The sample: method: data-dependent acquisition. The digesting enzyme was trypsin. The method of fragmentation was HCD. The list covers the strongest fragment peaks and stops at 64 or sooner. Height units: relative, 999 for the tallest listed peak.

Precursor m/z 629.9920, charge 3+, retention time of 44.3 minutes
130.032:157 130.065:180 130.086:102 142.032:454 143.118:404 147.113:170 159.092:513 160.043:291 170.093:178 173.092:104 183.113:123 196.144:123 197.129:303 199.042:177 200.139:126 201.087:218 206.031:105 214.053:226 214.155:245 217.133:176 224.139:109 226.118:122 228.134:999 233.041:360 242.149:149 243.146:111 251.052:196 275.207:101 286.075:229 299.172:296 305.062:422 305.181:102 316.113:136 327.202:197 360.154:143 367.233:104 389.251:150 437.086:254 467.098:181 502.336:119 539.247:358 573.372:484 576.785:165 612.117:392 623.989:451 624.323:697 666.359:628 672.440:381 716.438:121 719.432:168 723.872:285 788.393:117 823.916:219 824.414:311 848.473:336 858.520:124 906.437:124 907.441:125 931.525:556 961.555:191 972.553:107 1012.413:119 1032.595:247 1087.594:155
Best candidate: QLAEDPFN[+0.9840]NWVALNKK [highly likely]; QLAEDPFNN[+0.9840]WVALNKK [less likely]
Chemical formula: C86H130N22O26
Calculated mass: 1886.9527 Da
Cleavages seen: 12 of 15
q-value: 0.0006
Measured neutral mass: 1886.954 Da
Order not fixed by the main ion series: Q1-L2, P6-F7, N8-N9
Labelled peaks, assuming the first: {"130.086": "y1-NH3", "147.113": "y1", "159.092": "W immonium", "214.155": "a2", "224.139": "b2-H2O", "242.149": "b2", "275.207": "y2", "299.172": "int. ALN", "316.113": "int. AED", "360.154": "int. DPF", "389.251": "y3", "502.336": "y4", "539.247": "b5-H2O", "573.372": "y5", "623.989": "parent-H2O+++", "624.323": "parent-H2O+++ 13C", "666.359": "y11++", "672.440": "y6", "723.872": "y12++", "788.393": "y13++", "823.916": "y14++", "824.414": "y14++ 13C", "858.520": "y7", "1087.594": "y9"}